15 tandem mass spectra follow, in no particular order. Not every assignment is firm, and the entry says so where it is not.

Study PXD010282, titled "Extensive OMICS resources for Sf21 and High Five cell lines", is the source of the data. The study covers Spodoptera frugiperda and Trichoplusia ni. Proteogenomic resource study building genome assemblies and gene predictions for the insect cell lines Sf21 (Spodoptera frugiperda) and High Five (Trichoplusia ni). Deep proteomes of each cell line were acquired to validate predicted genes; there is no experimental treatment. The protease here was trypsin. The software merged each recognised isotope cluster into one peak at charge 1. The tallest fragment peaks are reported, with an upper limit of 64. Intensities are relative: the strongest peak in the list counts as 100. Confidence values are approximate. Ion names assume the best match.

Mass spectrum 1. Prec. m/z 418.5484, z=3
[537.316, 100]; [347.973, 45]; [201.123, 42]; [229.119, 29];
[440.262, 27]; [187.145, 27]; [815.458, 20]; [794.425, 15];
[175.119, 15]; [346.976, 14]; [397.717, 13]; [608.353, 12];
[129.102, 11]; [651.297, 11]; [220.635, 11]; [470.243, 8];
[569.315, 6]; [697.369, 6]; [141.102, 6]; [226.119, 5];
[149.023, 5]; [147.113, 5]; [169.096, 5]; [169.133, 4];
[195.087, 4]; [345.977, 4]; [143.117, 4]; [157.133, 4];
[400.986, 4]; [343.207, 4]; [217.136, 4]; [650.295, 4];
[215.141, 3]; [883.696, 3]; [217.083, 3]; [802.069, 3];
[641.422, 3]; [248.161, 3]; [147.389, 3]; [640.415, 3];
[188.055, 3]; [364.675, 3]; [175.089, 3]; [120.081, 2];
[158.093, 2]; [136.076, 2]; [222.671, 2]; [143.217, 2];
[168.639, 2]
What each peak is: -
Likeliest peptide: no reliable match
Precursor neutral mass: 1252.623 Da

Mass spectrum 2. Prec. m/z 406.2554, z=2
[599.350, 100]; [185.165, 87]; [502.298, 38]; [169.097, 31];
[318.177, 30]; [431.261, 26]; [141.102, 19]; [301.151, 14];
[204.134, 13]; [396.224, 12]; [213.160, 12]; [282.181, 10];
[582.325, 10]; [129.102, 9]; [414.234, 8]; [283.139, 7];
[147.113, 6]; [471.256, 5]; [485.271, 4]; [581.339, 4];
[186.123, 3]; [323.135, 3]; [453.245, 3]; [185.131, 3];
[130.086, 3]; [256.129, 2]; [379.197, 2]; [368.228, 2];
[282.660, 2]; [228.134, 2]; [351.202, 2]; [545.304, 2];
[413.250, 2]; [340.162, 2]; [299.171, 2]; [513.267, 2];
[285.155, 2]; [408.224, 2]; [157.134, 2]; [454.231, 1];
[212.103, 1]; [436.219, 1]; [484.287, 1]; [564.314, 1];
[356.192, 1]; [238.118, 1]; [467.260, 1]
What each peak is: 129.102 (y1-H2O), 130.086 (y1-NH3), 141.102 (int(PA-CO)), 147.113 (y1), 169.097 (int(PA)), 185.165 (a2), 186.123 (y2-H2O), 204.134 (y2), 213.160 (b2), 228.134 (int(LN)), 282.181 (int(IPA)), 285.155 (int(LNG)), 299.171 (int(ALN)), 301.151 (y3-NH3), 318.177 (y3), 356.192 (int(ALNG)), 396.224 (int(PALN)), 413.250 (y4-H2O), 414.234 (y4-NH3), 431.261 (y4), 453.245 (int(PALNG)), 485.271 (y5-NH3), 502.298 (y5), 582.325 (y6-NH3), 599.350 (y6)
Likeliest peptide: VIPALNGK 0.95
Elemental formula: C37H66N10O10 | Calculated mass: 810.4963 Da | Error: -0.1 ppm | Share of listed intensity explained: 90% | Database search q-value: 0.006 | Precursor neutral mass: 810.496 Da

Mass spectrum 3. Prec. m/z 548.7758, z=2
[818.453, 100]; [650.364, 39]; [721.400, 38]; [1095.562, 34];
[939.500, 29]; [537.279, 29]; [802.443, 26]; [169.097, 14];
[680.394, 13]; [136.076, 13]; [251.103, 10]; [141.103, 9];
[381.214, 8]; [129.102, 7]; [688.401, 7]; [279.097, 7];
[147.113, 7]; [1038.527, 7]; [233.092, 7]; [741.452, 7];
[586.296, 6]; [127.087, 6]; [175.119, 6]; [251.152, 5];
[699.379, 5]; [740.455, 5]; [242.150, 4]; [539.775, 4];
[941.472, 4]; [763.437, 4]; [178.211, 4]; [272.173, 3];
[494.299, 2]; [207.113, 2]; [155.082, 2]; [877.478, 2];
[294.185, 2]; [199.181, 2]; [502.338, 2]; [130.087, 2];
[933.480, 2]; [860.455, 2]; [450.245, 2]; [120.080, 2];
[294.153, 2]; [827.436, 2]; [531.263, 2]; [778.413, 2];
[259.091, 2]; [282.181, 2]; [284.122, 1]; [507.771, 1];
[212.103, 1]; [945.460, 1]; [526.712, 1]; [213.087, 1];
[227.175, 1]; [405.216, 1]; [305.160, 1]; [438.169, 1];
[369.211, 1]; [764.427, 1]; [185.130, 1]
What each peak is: 120.080 (imm(F)), 136.076 (imm(Y)), 141.103 (int(PA-CO)), 169.097 (int(PA)), 175.119 (y1), 185.130 (int(AL)), 213.087 (int(DP)), 251.103 (a2), 279.097 (b2), 282.181 (int(PAL)), 284.122 (int(DPA)), 305.160 (y2-NH3), 369.211 (int(PALS)), 450.245 (y3), 537.279 (y4), 539.775 (precursor-H2O++), 650.364 (y5), 721.400 (y6), 818.453 (y7), 933.480 (y8)
Likeliest peptide: YDPALSQFR 0.99
Elemental formula: C50H73N13O15 | Calculated mass: 1095.5349 Da | Error: +1.9 ppm | Share of listed intensity explained: 54% | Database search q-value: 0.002 | Protein: P protein-like isoform X1 (LOC113498458, A0A7E5W0W0) | Taxon: Trichoplusia ni | Precursor neutral mass: 1095.537 Da

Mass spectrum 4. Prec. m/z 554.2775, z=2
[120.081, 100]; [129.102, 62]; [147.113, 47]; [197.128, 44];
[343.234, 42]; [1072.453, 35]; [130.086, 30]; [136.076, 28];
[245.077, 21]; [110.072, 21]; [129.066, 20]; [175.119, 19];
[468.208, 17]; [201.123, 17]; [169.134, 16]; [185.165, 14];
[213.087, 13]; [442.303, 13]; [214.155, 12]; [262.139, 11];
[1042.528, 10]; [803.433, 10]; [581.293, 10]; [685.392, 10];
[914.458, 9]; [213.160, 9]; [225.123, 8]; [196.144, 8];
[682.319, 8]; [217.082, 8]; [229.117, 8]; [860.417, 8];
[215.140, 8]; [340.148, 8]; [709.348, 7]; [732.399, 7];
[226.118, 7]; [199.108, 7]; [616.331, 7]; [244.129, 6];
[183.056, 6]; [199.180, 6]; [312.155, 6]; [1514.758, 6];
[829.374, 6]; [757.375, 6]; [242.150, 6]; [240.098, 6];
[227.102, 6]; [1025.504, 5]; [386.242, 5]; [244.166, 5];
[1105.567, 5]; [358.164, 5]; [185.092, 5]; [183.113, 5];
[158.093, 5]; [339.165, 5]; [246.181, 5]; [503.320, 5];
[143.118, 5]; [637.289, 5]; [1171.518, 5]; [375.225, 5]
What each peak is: -
Likeliest peptide: no reliable match
Precursor neutral mass: 1106.540 Da

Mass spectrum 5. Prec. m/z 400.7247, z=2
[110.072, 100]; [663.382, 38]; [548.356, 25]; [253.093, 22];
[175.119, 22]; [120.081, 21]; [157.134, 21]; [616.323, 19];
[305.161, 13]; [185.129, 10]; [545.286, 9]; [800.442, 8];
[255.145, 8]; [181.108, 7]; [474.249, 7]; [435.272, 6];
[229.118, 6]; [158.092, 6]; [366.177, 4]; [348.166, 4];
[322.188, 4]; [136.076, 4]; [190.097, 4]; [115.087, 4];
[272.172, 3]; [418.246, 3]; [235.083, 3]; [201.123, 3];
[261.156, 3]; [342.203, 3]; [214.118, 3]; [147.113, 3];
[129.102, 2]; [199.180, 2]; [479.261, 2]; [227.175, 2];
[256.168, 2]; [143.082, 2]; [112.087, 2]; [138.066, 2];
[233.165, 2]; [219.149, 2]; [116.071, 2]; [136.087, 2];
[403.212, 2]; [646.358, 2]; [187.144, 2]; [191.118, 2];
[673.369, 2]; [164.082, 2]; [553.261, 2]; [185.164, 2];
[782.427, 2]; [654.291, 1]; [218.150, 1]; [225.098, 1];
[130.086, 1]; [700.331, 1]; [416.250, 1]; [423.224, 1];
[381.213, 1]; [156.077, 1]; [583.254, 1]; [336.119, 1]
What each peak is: 112.087 (imm(R-NH3)), 157.134 (a2), 158.092 (y1-NH3), 175.119 (y1), 185.129 (b2), 214.118 (int(AAA)), 255.145 (y2-NH3), 256.168 (b3), 272.172 (y2), 403.212 (y3), 474.249 (y4), 545.286 (y5), 616.323 (y6), 800.442 (precursor)
Likeliest peptide: ALAAAMPR 0.90
Elemental formula: C34H61N11O9S | Calculated mass: 799.4374 Da | Error: -3.2 ppm | Share of listed intensity explained: 27% | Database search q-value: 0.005 | Precursor neutral mass: 799.435 Da

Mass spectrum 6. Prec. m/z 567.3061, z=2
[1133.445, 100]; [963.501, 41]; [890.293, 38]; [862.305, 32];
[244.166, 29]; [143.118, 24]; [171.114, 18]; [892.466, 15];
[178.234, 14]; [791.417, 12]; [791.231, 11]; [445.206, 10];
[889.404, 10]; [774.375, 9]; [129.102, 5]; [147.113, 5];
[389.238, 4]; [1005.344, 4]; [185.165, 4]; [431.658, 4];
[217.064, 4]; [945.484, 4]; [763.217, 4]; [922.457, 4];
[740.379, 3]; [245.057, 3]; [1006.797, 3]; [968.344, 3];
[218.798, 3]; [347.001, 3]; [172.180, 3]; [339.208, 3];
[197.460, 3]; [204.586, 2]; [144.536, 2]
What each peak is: 129.102 (y1-H2O), 143.118 (a2), 147.113 (y1), 171.114 (b2), 389.238 (y3), 791.417 (y7), 892.466 (y8), 945.484 (y9-H2O), 963.501 (y9)
Likeliest peptide: AVATDTSVIEK 0.95
Elemental formula: C48H84N12O19 | Calculated mass: 1132.5976 Da | Error: +0.1 ppm | Share of listed intensity explained: 29% | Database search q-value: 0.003 | Protein: Formin-like protein 6 isoform X1 (LOC113497128, A0A7E5VVG4) | Taxon: Trichoplusia ni | Precursor neutral mass: 1132.598 Da

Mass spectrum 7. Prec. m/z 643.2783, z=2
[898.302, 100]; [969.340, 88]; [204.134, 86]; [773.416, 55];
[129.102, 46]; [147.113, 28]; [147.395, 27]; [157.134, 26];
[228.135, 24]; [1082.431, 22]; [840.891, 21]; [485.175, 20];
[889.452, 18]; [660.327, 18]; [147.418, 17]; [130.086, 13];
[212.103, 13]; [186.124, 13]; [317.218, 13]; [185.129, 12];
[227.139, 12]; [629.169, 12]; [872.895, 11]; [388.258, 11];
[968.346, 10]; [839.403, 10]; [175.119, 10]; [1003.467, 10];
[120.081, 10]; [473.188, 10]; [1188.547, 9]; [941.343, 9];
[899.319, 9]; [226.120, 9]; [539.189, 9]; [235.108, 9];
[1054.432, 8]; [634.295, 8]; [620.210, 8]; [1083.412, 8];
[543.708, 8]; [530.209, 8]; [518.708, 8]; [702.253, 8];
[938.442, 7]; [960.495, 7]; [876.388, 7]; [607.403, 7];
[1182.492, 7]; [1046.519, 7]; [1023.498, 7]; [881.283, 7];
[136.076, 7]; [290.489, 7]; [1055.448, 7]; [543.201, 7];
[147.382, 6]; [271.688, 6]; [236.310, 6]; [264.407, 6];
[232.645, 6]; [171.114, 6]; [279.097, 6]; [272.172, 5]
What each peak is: -
Likeliest peptide: not identified
Precursor neutral mass: 1284.542 Da

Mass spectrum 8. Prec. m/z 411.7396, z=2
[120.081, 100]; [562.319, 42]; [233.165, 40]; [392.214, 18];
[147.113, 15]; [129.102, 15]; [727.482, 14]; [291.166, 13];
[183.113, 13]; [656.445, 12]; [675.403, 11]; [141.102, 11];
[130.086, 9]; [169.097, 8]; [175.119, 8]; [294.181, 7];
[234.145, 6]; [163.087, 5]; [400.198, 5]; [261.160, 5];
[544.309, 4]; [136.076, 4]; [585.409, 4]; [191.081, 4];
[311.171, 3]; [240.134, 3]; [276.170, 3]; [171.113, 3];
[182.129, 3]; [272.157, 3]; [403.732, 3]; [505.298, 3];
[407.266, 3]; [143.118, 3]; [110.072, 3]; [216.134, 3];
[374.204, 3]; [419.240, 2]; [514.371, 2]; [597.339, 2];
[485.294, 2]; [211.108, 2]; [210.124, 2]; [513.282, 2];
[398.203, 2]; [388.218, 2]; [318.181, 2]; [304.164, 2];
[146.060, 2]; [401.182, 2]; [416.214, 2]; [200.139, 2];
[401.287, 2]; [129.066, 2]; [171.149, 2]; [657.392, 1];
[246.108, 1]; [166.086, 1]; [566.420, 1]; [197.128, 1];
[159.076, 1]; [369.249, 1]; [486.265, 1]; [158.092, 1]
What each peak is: 120.081 (imm(F)), 129.102 (y1-H2O), 130.086 (y1-NH3), 143.118 (int(LG-CO)), 147.113 (y1), 159.076 (int(TG)), 171.113 (int(LG)), 216.134 (y2-H2O), 233.165 (a2), 234.145 (y2), 246.108 (int(TGS)), 261.160 (b2), 291.166 (y3), 318.181 (b3), 374.204 (y4-H2O), 392.214 (y4), 505.298 (y5), 544.309 (y6-H2O), 562.319 (y6), 657.392 (y7-H2O), 675.403 (y7)
Likeliest peptide: FLGLTGSK 0.98
Elemental formula: C38H63N9O11 | Calculated mass: 821.4647 Da | Error: -0.1 ppm | Share of listed intensity explained: 65% | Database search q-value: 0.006 | Precursor neutral mass: 821.465 Da

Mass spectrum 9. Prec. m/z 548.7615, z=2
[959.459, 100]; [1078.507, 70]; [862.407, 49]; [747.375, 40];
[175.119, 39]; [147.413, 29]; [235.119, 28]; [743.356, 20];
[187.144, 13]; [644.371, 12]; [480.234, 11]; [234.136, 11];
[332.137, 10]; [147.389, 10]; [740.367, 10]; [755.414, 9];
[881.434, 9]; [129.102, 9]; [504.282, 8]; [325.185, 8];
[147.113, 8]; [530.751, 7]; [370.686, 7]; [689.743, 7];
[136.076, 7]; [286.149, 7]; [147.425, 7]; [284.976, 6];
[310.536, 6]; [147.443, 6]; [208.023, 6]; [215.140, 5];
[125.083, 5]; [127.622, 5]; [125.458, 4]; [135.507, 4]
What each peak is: 175.119 (y1), 187.144 (int(TL-CO)), 215.140 (int(TL)), 235.119 (b2), 332.137 (b3-H2O), 480.234 (y8++), 504.282 (y4), 747.375 (y6), 862.407 (y7), 959.459 (y8)
Likeliest peptide: HPDGWTLDR 0.90
Elemental formula: C48H69N15O15 | Calculated mass: 1095.5098 Da | Error: -1.2 ppm | Share of listed intensity explained: 51% | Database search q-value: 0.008 | Precursor neutral mass: 1095.508 Da

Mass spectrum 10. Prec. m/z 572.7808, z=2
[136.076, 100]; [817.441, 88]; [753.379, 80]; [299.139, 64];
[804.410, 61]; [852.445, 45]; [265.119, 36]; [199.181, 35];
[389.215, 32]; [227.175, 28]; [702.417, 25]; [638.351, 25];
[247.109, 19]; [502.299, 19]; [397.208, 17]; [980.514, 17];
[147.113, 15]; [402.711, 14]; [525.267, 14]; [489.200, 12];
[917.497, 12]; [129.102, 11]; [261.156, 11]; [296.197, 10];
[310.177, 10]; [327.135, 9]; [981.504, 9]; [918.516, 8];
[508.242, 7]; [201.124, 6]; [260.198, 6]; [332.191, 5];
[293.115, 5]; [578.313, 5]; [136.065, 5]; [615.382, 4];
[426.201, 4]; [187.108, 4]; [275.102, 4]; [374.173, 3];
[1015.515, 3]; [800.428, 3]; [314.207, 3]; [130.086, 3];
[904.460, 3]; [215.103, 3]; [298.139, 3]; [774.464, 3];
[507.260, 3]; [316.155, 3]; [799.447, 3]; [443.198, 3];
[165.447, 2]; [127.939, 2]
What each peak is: 129.102 (y1-H2O), 130.086 (y1-NH3), 136.076 (imm(Y)), 147.113 (y1), 187.108 (int(VD-CO)), 215.103 (int(VD)), 265.119 (a2), 275.102 (b2-H2O), 293.115 (b2), 310.177 (y2), 374.173 (b3-H2O), 397.208 (y3), 489.200 (b4-H2O), 507.260 (y4-H2O), 508.242 (y4-NH3), 525.267 (y4), 638.351 (y5), 753.379 (y6), 852.445 (y7), 1015.515 (y8)
Likeliest peptide: EYVDLQSYK 0.99
Elemental formula: C52H77N11O18 | Calculated mass: 1143.5448 Da | Error: +2.0 ppm | Share of listed intensity explained: 43% | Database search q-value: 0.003 | Protein: Midasin (LOC113494871, A0A7E5VLK3) | Taxon: Trichoplusia ni | Precursor neutral mass: 1143.547 Da

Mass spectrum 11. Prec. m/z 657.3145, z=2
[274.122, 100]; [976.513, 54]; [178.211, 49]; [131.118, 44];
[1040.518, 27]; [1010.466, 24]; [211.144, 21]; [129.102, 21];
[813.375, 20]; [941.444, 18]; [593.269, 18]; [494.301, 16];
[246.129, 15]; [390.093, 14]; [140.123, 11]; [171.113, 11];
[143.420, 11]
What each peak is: 129.102 (y1-H2O), 246.129 (a2), 274.122 (b2), 494.301 (y4), 813.375 (y7), 941.444 (y8), 976.513 (y9-CH4SO), 1040.518 (y9)
Likeliest peptide: LC[Carbamidomethyl]VQGM[Oxidation]DLAYK 0.90
Elemental formula: C56H92N14O18S2 | Calculated mass: 1312.6155 Da | Error: -0.8 ppm | Share of listed intensity explained: 57% | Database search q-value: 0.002 | Protein: L-2-hydroxyglutarate dehydrogenase, mitochondrial (LOC113497247, A0A7E5VW01) | Taxon: Trichoplusia ni | Precursor neutral mass: 1312.614 Da

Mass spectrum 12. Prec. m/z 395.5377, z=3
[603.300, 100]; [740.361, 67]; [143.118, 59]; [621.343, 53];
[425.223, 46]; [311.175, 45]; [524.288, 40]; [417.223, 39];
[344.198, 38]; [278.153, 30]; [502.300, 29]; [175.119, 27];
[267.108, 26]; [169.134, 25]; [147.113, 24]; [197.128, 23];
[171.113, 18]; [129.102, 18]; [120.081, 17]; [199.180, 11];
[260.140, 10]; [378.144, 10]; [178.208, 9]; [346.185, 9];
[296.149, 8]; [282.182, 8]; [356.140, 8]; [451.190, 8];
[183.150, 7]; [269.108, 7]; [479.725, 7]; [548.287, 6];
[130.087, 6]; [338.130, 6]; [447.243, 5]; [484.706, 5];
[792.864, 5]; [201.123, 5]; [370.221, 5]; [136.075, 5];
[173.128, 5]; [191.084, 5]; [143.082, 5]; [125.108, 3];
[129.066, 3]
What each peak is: 175.119 (y1), 199.180 (a2), 338.130 (int(SMH-H2O)), 346.185 (y3), 356.140 (int(SMH)), 417.223 (y4), 479.725 (y8++), 603.300 (y5), 740.361 (y6)
Likeliest peptide: ILSMHWAGNR 0.95
Elemental formula: C52H81N17O13S | Calculated mass: 1183.5920 Da | Error: -0.7 ppm | Share of listed intensity explained: 31% | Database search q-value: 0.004 | Protein: tRNA (34-2'-O)-methyltransferase regulator WDR6 (LOC113500277, A0A7E5W840) | Taxon: Trichoplusia ni | Precursor neutral mass: 1183.591 Da

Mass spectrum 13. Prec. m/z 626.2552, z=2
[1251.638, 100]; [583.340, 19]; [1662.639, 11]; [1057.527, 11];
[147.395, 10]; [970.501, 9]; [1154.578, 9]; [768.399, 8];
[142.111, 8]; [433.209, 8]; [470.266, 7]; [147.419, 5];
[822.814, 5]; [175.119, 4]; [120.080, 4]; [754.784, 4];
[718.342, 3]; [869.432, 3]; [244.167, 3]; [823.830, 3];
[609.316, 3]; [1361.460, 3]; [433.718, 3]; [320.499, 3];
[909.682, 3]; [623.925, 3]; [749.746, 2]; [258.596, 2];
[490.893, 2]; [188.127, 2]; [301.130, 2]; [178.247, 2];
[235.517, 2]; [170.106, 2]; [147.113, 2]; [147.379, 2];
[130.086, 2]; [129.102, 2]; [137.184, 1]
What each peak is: -
Likeliest peptide: none found
Precursor neutral mass: 1250.496 Da

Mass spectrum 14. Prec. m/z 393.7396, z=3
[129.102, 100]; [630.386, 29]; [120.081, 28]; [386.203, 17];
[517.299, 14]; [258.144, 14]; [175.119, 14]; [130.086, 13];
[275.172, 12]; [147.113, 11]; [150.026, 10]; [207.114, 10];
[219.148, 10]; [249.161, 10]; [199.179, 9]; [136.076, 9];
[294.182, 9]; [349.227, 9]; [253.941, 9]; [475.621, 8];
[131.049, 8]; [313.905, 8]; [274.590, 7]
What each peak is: -
Likeliest peptide: unassigned
Precursor neutral mass: 1178.197 Da

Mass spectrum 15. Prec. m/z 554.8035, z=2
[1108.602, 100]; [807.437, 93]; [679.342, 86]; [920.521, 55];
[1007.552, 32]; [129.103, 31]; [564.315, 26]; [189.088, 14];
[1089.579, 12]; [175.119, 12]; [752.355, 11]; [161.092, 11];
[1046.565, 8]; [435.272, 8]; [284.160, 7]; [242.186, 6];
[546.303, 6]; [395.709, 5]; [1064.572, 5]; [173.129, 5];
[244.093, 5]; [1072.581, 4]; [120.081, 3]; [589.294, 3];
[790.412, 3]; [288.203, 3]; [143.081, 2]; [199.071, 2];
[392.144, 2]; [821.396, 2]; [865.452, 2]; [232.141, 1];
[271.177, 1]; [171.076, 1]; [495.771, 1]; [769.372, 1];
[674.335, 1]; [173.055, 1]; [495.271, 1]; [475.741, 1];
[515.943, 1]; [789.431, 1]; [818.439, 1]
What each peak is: 161.092 (a2), 171.076 (b2-H2O), 175.119 (y1), 189.088 (b2), 271.177 (y2-NH3), 284.160 (b3-H2O), 288.203 (y2), 395.709 (y6-NH3++), 789.431 (y6-H2O), 790.412 (y6-NH3), 807.437 (y6), 920.521 (y7), 1108.602 (precursor)
Likeliest peptide: STILNEYLR 0.75
Precursor neutral mass: 1107.592 Da